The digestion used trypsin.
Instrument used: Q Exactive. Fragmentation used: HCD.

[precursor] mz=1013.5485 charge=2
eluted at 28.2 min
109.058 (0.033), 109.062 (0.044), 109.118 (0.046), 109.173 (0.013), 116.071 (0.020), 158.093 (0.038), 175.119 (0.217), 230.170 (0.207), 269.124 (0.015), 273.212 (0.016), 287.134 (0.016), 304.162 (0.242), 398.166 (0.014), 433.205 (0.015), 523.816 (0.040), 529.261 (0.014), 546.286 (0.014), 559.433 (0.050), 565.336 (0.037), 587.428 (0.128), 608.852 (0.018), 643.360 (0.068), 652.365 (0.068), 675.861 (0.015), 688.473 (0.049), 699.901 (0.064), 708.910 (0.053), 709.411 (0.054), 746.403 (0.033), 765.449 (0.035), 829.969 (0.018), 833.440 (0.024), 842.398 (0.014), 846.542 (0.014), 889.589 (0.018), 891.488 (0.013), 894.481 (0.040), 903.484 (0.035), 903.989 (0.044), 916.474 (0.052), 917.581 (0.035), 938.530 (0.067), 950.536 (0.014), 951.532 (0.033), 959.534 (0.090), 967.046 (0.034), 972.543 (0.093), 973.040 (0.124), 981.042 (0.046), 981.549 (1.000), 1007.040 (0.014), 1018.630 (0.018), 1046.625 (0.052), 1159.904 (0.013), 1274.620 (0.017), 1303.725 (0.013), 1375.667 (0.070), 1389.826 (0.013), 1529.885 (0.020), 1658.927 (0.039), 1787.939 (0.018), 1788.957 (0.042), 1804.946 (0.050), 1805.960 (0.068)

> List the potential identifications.
1) (tmt)-K(tmt)TGTAEM(ox)SSILEER | 99%

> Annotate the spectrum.
- y_1+, 175.119
- y_2+, 304.162
- y_3+, 433.205
- y_4+, 546.286
- y_6+, 746.403
- y_7+, 833.440
- b_1+, 587.428
- b_2+, 688.473
- b_4+, 846.542
- b_5+, 917.581
- b_6+, 1046.625
- y_1-NH3+, 158.093
- y_2-NH3+, 287.134
- y_4-NH3+, 529.261
- y_8-CH4SO+, 916.474
- y_12-CH4SO+, 1274.620
- y_13-CH4SO+, 1375.667
- b_9-CH4SO+, 1303.725
- b_11-CH4SO+, 1529.885
- b_12-CH4SO+, 1658.927
- a_1+, 559.433
- a_5+, 889.589
- a_6+, 1018.630
- precursor-CH4SO++, 981.549
- cleaved tag, 230.170

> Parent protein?
ATP synthase F(1) complex subunit alpha, mitochondrial (Atp5f1a, Q03265), residues 45 to 58.